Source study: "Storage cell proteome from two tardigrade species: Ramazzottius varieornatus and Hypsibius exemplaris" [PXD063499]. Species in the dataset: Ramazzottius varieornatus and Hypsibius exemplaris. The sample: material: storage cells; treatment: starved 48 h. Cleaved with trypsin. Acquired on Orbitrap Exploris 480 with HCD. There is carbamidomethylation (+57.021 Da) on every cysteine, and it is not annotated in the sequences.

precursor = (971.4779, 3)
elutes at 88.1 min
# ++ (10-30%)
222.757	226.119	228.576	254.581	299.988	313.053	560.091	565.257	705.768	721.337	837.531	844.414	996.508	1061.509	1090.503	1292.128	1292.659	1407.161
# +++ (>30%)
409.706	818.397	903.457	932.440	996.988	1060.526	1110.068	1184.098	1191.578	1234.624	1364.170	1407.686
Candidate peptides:
  VSGSDTFVQWRPVVYTSANPGVSDSTR - 0.90
Modifications: none
Molecular formula: C127H194N36O43
Calculated mass: 2911.4100 Da
Intensity explained: 49%
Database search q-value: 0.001
Order not fixed by the main ion series: S2-F7, R11-Y15, S17-A18, G21-V22, S23-R27
Annotated peaks:
y5: 565.257
y7 +GV: 721.337
y8 +P: 818.397
y8^2: 409.706
y9 +N: 932.440
y11 +SA: 1090.503
y12 +T: 1191.578
y17^2: 903.457
y18^2 +W: 996.508
y19^2 +Q: 1060.526
y20^2 +V: 1110.068
y26^2: 1407.161
b3-18: 226.119